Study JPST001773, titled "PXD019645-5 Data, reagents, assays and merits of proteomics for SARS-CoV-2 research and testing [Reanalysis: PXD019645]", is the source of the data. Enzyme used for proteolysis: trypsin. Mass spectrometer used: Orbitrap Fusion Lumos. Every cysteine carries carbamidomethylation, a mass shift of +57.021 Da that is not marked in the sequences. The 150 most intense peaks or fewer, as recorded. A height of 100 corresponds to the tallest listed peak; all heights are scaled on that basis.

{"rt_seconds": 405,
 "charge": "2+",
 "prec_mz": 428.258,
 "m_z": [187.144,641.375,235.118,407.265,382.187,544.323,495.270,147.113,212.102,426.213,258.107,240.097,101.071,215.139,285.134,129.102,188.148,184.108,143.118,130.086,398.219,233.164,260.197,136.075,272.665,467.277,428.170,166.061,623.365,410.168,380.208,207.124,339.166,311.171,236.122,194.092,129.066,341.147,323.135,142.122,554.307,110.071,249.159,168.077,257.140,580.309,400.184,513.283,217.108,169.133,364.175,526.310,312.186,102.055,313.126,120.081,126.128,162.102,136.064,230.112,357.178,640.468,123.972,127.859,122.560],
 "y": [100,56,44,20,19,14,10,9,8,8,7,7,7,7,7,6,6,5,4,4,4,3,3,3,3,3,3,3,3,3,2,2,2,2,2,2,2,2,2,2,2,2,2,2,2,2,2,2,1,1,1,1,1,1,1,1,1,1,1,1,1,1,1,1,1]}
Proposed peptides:
1) TLPHFIK	0.99
Formula: C42H66N10O9; Calculated mass: 854.5014 Da; Bond coverage: 5 of 6; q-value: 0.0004; Observed mass: 854.501 Da
Interpreted peaks: Imm-H 110.071, Imm-F 120.081, y(1)-H2O 129.102, y(1)-NH3 130.086, y(1) 147.113, a(2) 187.144, a(2) 13C 188.148, PH-CO internal 207.124, b(2) 215.139, PH internal 235.118, PH internal 13C 236.122, HF-CO internal 257.140, y(2) 260.197, y(4)²⁺ 272.665, HF internal 285.134, PHF internal 382.187, HFI internal 398.219, y(3) 407.265, LPHF internal 495.270, y(4)-H2O 526.310, y(4) 544.323, y(5) 641.375